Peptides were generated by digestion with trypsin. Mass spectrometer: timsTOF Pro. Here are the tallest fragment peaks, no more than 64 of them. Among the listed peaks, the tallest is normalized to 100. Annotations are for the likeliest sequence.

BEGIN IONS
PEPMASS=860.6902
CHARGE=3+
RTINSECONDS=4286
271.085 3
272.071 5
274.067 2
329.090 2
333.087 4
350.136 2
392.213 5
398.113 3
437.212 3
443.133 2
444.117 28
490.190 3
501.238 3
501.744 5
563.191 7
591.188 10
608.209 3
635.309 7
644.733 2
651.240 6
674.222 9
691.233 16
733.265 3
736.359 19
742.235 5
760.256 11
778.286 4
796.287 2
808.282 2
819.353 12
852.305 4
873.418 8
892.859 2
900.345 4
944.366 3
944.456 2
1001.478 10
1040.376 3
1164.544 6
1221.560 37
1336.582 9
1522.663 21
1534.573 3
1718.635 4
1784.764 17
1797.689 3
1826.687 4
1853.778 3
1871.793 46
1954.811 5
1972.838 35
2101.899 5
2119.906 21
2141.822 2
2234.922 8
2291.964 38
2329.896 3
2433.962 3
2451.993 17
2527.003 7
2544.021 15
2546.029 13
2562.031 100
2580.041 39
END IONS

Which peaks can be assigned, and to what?
ion	m/z
y4+	392.213
y6+ +GW	635.309
y7+ +T	736.359
y8+ +H	873.418
y8++	437.212
y9+ +A	944.456
y10+ +G	1001.478
y10++	501.238
y11+ +Y	1164.544
y12+ +G	1221.560
y13+ +D	1336.582
y14+ +W	1522.663
y15++ +D	819.353
y16+ +F	1784.764
y17+ +S	1871.793
y18+ +T	1972.838
y19+ +F	2119.906
y20+ +D	2234.922
y21+ +G	2291.964
y22+ +C(+57.02)	2451.993
b5+	608.209
b7+ +TS	796.287
b22+	2433.962
y17-H2O+	1853.778
y18-H2O+	1954.811
y19-H2O+	2101.899
b2-H2O+	271.085
b2-NH3+	272.071
b3-NH3+	329.090
b4-H2O+	443.133
b4-NH3+	444.117
b5-NH3+	591.188
b7-H2O+	778.286
b9-H2O+	1040.376
b16-H2O+	1826.687
b21-NH3+	2329.896
precursor+	2580.041
int. C(+57.02)GD	333.087
int. SFD	350.136

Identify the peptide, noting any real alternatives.
QC(+57.02)GDFTSFDWDGYGAHTGWSASK
Certainty: 99%
Other possibilities: none found

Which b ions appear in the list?
b5, b7 and b22.

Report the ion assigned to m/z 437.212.
Peak at m/z 437.212, assigned y8++: the last 8 residues (HTGWSASK), charge 2+.

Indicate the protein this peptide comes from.
Intelectin-like (LOC109092771, A0A9Q9WHS8, Cyprinus carpio), residues 294 to 316.

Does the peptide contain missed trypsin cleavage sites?
No missed cleavages.